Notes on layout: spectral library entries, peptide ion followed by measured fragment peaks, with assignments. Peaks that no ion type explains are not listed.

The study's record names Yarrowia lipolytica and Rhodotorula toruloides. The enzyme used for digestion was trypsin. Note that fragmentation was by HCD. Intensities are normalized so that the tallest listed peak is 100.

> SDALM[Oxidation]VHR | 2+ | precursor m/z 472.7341
110.071 (rel. 6.3) [imm. H], 157.133 (rel. 9.1) [AL-CO internal], 175.070 (rel. 21.7) [a(2)], 175.118 (rel. 46.6) [y(1)]
185.127 (rel. 6.9) [AL internal], 203.065 (rel. 63.3) [b(2)], 246.108 (rel. 4.1) [a(3)], 256.091 (rel. 3.8) [b(3)-H2O]
274.103 (rel. 79.1) [b(3)], 279.644 (rel. 10.7) [y(4)^2], 304.186 (rel. 7.6) [y(5)-CH4SO^2], 312.177 (rel. 42.7) [y(2)]
332.163 (rel. 6.2) [ALM[Oxidation] internal], 336.185 (rel. 36.8) [y(5)^2], 339.705 (rel. 22.3) [y(6)-CH4SO^2], 371.704 (rel. 100.0) [y(6)^2]
387.187 (rel. 15.4) [b(4)], 397.217 (rel. 6.4) [y(7)-CH4SO^2], 411.246 (rel. 56.0) [y(3)], 429.217 (rel. 24.6) [y(7)^2]
440.735 (rel. 81.0) [precursor-CH4SO^2], 463.729 (rel. 20.2) [precursor-H2O^2], 494.282 (rel. 57.7) [y(4)-CH4SO], 516.212 (rel. 4.4) [b(5)-H2O]
534.222 (rel. 9.9) [b(5)], 540.272 (rel. 3.8) [y(4)-H2O], 558.281 (rel. 88.1) [y(4)], 605.296 (rel. 3.6) [a(6)]
607.366 (rel. 23.2) [y(5)-CH4SO], 633.292 (rel. 4.3) [b(6)], 671.364 (rel. 51.3) [y(5)], 678.403 (rel. 31.5) [y(6)-CH4SO]
742.398 (rel. 44.9) [y(6)], 770.349 (rel. 8.9) [b(7)], 793.428 (rel. 5.9) [y(7)-CH4SO]
How sure: high, 99%

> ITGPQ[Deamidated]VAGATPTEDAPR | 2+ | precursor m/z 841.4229
127.087 (rel. 1.9) [GP-CO internal], 155.082 (rel. 2.7) [GP internal], 175.119 (rel. 3.4) [y(1)], 187.144 (rel. 6.5) [a(2)]
199.107 (rel. 3.0) [TP internal], 215.139 (rel. 2.5) [b(2)], 227.103 (rel. 8.5) [PQ[Deamidated] internal], 244.166 (rel. 2.0) [a(3)]
256.128 (rel. 2.5) [TGP internal], 272.172 (rel. 4.3) [y(2)], 284.125 (rel. 12.3) [GPQ[Deamidated] internal], 326.172 (rel. 7.7) [PQ[Deamidated]V internal]
343.209 (rel. 12.3) [y(3)], 383.195 (rel. 6.4) [GPQ[Deamidated]V internal], 385.173 (rel. 6.1) [TGPQ[Deamidated] internal], 454.229 (rel. 4.3) [PQ[Deamidated]VAG internal]
458.240 (rel. 3.8) [y(4)], 480.247 (rel. 4.9) [b(5)-H2O], 498.257 (rel. 3.1) [b(5)], 579.317 (rel. 5.2) [b(6)-H2O]
597.327 (rel. 7.3) [b(6)], 650.355 (rel. 3.0) [b(7)-H2O], 668.363 (rel. 4.3) [b(7)], 705.851 (rel. 11.3) [y(14)^2]
734.364 (rel. 8.9) [y(15)^2], 784.883 (rel. 6.0) [y(16)^2], 785.382 (rel. 33.6) [y(7)], 832.422 (rel. 4.7) [precursor-H2O^2]
879.461 (rel. 2.5) [b(10)-H2O], 886.430 (rel. 25.8) [y(8)], 957.468 (rel. 12.2) [y(9)], 1014.489 (rel. 77.6) [y(10)]
1085.527 (rel. 100.0) [y(11)], 1184.593 (rel. 19.7) [y(12)], 1410.689 (rel. 2.9) [b(15)], 1467.712 (rel. 5.2) [y(15)]
How sure: high, 98%

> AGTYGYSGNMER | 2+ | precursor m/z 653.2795
136.075 (rel. 46.8) [imm. Y], 175.118 (rel. 4.8) [y(1)], 212.102 (rel. 4.2) [b(3)-H2O], 230.113 (rel. 15.4) [b(3)]
237.123 (rel. 7.3) [TY-CO internal], 265.118 (rel. 6.1) [TY internal], 375.164 (rel. 6.2) [b(4)-H2O], 432.185 (rel. 7.0) [b(5)-H2O]
538.727 (rel. 8.5) [y(9)^2], 580.244 (rel. 13.2) [y(10)-H2O^2], 595.247 (rel. 6.2) [b(6)-H2O], 606.266 (rel. 26.6) [y(5)]
608.760 (rel. 6.9) [y(11)-H2O^2], 693.299 (rel. 53.1) [y(6)], 856.361 (rel. 34.2) [y(7)], 913.382 (rel. 100.0) [y(8)]
1076.443 (rel. 29.7) [y(9)]
How sure: high, 99%